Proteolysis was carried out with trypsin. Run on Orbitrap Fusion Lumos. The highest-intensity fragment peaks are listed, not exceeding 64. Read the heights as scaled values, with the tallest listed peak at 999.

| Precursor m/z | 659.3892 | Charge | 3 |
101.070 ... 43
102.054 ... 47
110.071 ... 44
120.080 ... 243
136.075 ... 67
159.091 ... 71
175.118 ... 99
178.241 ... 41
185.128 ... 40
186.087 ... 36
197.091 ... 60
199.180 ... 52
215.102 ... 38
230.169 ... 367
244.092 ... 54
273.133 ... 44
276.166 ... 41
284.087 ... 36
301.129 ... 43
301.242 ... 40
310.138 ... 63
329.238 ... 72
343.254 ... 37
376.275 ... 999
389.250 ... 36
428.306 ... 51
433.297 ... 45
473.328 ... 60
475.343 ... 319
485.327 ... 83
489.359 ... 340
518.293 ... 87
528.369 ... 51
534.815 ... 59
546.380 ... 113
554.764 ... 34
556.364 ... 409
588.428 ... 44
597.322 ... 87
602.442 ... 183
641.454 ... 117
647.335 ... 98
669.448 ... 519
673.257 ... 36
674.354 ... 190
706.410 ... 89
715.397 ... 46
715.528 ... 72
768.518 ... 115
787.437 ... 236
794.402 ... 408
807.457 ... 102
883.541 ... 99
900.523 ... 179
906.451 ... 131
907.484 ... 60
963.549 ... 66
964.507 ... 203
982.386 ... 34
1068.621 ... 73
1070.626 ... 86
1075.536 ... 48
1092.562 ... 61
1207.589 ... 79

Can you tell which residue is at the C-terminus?
K (lysine).

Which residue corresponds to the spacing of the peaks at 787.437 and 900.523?
The difference is 113.086, which corresponds to leucine or isoleucine (L/I), residue mass 113.084.

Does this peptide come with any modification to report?
Yes: a TMT 6/10/11-plex tag on the N-terminus, carbamidomethylation on C11 and a TMT 6/10/11-plex tag on K14.

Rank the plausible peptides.
[+229.1629]-LDTDILLGVTC[+57.0215]GLK[+229.1629] (high, 99%)

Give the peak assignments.
230.169 [whole tag], 343.254 [b1], 376.275 [y1], 489.359 [y2], 528.369 [y3-H2O], 546.380 [y3], 674.354 [b4], 706.410 [y4], 787.437 [b5], 807.457 [y5], 900.523 [b6], 963.549 [y7], 1070.626 [b8]

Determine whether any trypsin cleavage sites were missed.
None were missed.

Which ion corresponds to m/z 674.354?
m/z 674.354 corresponds to b4, i.e. the first 4 residues (LDTD), charge 1+.

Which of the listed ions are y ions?
y1, y2, y3, y4, y5 and y7.